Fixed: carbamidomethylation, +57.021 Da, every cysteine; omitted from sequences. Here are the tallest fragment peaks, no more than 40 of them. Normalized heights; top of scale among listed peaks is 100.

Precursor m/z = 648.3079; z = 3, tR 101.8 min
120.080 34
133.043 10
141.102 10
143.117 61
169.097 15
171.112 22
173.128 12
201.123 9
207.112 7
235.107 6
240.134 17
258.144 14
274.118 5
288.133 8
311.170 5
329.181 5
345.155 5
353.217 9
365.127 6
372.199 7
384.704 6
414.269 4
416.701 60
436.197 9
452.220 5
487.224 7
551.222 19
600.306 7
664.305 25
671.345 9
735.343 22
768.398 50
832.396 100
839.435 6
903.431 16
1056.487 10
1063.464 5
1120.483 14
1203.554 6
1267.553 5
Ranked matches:
* GISLASFFGCAPALDM[Oxidation]NR, probability 99%
Formula: C84H131N23O26S2
Mass error: -3.0 ppm
Backbone bonds with an ion: 11 of 17
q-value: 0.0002
From protein: Radical SAM domain protein (NVIE_028400, A0A060HKS1)
Position in protein: 21-38
Precursor neutral mass: 1941.902 Da
Order not fixed by the main ion series: G1-I2, L4-F7, M16-R18
Assigned peaks:
immonium F: 120.080
immonium C(cam): 133.043
int. AP-CO: 141.102
a2: 143.117
int. AP: 169.097
b2: 171.112
int. IS-CO: 173.128
int. IS: 201.123
int. SF-CO: 207.112
int. SF: 235.107
b3-H2O: 240.134
b3: 258.144
b4-H2O: 353.217
int. FGC: 365.127
y3-CH4SO: 372.199
y7-CH4SO²⁺: 384.704
y7²⁺: 416.701
y3: 436.197
y8²⁺: 452.220
y4-CH4SO: 487.224
y4: 551.222
y5-CH4SO: 600.306
y5: 664.305
y6-CH4SO: 671.345
y6: 735.343
y7-CH4SO: 768.398
y7: 832.396
y8-CH4SO: 839.435
y8: 903.431
y10-CH4SO: 1056.487
y9: 1063.464
y10: 1120.483
y11-CH4SO: 1203.554
y11: 1267.553

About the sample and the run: Species: Nitrososphaera viennensis EN76. Sample details: strain: EN76; material: membrane protein complex (ammonia monooxygenase band); treatment: DSSO cross-linking; medium: freshwater medium with ammonium chloride and pyruvate, continuous culture; extract: DDM membrane extract, BN-PAGE band 7. Peptides were generated by digestion with trypsin. Instrument = Q Exactive HF; fragmentation = HCD.